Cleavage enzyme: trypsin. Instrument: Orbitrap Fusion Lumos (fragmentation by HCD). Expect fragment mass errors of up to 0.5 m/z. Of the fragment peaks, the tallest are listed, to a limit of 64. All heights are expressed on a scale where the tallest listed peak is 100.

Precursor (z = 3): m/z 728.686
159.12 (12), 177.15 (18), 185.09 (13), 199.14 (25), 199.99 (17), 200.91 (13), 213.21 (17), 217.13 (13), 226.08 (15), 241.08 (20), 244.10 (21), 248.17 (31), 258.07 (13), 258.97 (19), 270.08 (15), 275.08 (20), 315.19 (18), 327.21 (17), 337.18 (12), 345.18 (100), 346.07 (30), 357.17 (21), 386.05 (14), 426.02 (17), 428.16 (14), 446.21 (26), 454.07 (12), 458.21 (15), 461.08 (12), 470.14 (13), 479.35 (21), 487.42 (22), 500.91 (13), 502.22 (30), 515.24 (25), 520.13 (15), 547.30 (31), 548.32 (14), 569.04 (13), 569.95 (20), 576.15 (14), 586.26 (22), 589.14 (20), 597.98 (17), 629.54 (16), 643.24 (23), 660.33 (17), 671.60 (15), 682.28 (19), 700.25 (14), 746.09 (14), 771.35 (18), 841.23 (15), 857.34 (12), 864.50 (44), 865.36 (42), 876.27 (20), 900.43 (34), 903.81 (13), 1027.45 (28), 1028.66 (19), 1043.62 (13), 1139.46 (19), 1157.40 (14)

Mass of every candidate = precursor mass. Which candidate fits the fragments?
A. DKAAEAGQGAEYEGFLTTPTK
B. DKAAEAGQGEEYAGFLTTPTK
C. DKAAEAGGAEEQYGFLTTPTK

Answer: C (DKAAEAGGAEEQYGFLTTPTK).

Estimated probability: 0.99
Assigned peaks: 345.18 = y3, 864.50 = y8, 900.43 = b10, 248.17 = y2, 547.30 = y5, 1027.45 = y9, 446.21 = y4, 515.24 = b5 or b11++, 643.24 = b7, 586.26 = b6, 244.10 = b2, 682.28 = b8-H2O, 1139.46 = b12-H2O, 315.19 = b3, 771.35 = b9 or y14++, 327.21 = y3-H2O, 660.33 = y6, 226.08 = b2-H2O, 700.25 = b8, 1157.40 = b12, 548.32 = y5 M+1, 258.07 = b5++